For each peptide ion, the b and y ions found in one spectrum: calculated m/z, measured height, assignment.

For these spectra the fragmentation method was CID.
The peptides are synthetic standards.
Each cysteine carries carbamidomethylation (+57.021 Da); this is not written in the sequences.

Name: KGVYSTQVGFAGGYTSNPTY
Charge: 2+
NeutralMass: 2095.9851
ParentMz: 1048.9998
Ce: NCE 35
mz: [380.1816, 448.2554, 494.2245, 535.2875, 569.7982, 581.2566, 598.3090, 626.8196, 636.3351, 682.3043, 708.3513, 758.8752, 764.3937, 802.3912, 845.3676, 859.4127, 863.4622, 902.3890, 907.9390, 920.4836, 958.4629, 959.4105, 1030.4476, 1067.5520, 1138.5891, 1177.5160, 1195.6106, 1234.5375, 1252.6321, 1333.6060, 1415.6954, 1461.6644, 1516.7430, 1562.7122, 1603.7751, 1649.7441, 1717.8180, 1812.8075]
ab: [23, 4, 8, 3, 1, 4, 2, 1, 5, 9, 3, 1, 15, 3, 9, 10, 37, 5, 6, 11, 22, 19, 100, 25, 40, 5, 9, 25, 9, 9, 21, 3, 10, 2, 12, 4, 58, 2]
label: ["y3+", "b4+", "y4+", "b5+", "b11++", "y5+", "b12++", "b13++", "b6+", "y6+", "b14++", "b15++", "b7+", "b16++", "y7+", "b17++", "b8+", "y8+", "b18++", "b9+", "b19++", "y9+", "y10+", "b10+", "b11+", "y11+", "b12+", "y12+", "b13+", "y13+", "b14+", "y14+", "b15+", "y15+", "b16+", "y16+", "b17+", "y17+"]

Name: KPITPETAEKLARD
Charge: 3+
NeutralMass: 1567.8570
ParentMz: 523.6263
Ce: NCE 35
mz: [226.1550, 301.6847, 361.1830, 366.2060, 401.7245, 440.2867, 452.2484, 474.2671, 484.2584, 516.7697, 565.2960, 602.3621, 604.8479, 615.8199, 640.3665, 666.3821, 672.3619, 720.8883, 731.4046, 802.4418, 838.4669, 903.4894, 967.5095, 1129.5848]
ab: [1, 3, 5, 1, 2, 2, 21, 23, 2, 1, 11, 6, 3, 21, 2, 5, 11, 100, 3, 2, 1, 1, 3, 6]
label: ["b2+", "y5++", "y3+", "y6++", "y7++", "b4+", "y8++", "y4+", "b9++", "y9++", "y10++", "y5+", "b11++", "y11++", "b12++", "b6+", "y12++", "y13++", "y6+", "y7+", "b8+", "y8+", "b9+", "y10+"]

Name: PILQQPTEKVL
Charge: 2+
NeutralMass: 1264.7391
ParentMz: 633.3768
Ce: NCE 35
mz: [211.1441, 231.1703, 295.1814, 324.2282, 343.7078, 359.2653, 407.7371, 452.2867, 488.3079, 518.2953, 528.3084, 567.8295, 580.3453, 584.8505, 589.3555, 686.4083, 778.4457, 814.4669, 907.4883, 942.5255, 1035.5834, 1055.6095, 1134.6517]
ab: [7, 3, 1, 4, 1, 5, 2, 9, 2, 13, 2, 100, 24, 3, 6, 17, 3, 3, 14, 5, 13, 11, 2]
label: ["b2+", "y2+", "y5++", "b3+", "y6++", "y3+", "y7++", "b4+", "y4+", "b9++", "y9++", "b10++", "b5+", "y10++", "y5+", "y6+", "b7+", "y7+", "b8+", "y8+", "b9+", "y9+", "b10+"]

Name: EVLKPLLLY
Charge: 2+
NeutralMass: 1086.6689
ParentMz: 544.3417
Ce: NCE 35
mz: [182.0812, 229.1183, 295.1652, 342.2024, 408.2493, 430.2862, 453.8048, 470.2973, 618.3861, 680.4341, 746.4811, 793.5182, 859.5651, 906.6023]
ab: [100, 9, 85, 5, 11, 9, 55, 4, 89, 2, 29, 51, 29, 89]
label: ["y1+", "b2+", "y2+", "b3+", "y3+", "y7++", "b8++", "b4+", "y5+", "b6+", "y6+", "b7+", "y7+", "b8+"]